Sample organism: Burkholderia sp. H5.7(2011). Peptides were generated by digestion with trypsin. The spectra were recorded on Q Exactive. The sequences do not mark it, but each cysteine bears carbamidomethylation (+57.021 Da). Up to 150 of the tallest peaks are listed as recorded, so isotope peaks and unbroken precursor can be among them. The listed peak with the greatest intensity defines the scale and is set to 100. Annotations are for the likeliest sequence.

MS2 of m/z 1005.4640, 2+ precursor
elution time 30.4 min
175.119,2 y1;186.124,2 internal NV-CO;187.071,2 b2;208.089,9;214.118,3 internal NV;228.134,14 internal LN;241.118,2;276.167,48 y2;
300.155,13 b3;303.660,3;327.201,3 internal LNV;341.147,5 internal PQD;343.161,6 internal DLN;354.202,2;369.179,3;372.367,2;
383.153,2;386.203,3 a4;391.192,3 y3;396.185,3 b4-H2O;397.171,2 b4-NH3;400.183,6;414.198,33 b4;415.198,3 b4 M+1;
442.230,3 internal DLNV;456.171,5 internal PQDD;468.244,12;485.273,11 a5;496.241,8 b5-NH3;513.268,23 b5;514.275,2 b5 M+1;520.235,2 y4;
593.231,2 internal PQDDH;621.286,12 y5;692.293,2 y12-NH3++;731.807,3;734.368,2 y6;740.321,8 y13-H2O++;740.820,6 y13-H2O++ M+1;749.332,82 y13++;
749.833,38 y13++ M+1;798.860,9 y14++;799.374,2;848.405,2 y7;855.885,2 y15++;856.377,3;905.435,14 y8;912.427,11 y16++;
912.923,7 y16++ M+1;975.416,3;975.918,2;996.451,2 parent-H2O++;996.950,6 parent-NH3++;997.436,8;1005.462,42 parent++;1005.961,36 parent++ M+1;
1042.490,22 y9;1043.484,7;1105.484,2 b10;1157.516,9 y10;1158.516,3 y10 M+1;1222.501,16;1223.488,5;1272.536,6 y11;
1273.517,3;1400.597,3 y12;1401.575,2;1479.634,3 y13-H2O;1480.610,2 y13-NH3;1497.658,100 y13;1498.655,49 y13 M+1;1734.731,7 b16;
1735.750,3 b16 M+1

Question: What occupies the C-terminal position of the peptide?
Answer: Arginine [R].

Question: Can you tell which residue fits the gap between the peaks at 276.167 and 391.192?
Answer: Observed difference: 115.025. Matching residue: aspartate (D). Residue mass: 115.027.

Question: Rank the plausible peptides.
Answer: ADLNVPQDDHGNITEDTR
Est. probability: 0.99

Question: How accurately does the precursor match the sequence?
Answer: +2.4 ppm, based on a calculated m/z of 1005.4616.